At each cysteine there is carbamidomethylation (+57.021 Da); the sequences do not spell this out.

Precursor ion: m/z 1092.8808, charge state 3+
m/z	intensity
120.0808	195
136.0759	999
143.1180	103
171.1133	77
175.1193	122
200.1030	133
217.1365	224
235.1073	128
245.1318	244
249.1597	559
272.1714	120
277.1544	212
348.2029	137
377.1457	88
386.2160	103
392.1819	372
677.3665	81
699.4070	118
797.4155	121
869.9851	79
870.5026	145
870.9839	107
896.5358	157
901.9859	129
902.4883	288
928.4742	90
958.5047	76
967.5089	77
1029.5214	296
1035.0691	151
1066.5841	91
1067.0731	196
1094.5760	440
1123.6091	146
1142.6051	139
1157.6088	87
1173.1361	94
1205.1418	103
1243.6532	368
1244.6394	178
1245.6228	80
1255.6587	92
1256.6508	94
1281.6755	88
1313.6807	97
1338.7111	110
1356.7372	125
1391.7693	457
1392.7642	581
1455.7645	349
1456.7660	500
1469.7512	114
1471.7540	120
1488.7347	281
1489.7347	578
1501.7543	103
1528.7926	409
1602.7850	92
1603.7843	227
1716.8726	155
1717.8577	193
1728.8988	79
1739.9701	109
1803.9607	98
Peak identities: [(120.0808, "Imm-F"), (136.0759, "Imm-Y"), (175.1193, "y1"), (249.1597, "a2"), (272.1714, "y2"), (277.1544, "b2"), (348.2029, "internal-PLH"), (377.1457, "internal-DFN"), (386.2160, "y3"), (392.1819, "b3"), (869.9851, "y17-CH4SO++"), (896.5358, "y9"), (901.9859, "y17++"), (1391.7693, "y14-CH4SO"), (1392.7642, "y14-CH4SO isotope"), (1455.7645, "y14"), (1456.7660, "y14 isotope")]
Putative peptide: YLDFNDTYLSLEPLHPSDM(ox)IGGLLAVNPR
Assignment confidence: 0.90
Modified residues: oxidation on M19
Chemical formula: C148H226N36O46S
Theoretical neutral mass: 3275.6173 Da
Precursor mass error: +1.0 ppm
Bond coverage: 8 of 28
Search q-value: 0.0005

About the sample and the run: The sample: organism: Metallosphaera javensis; material: whole cells; treatment: none (host monoculture). Protease used: trypsin. Acquired on Orbitrap Exploris 480 with HCD.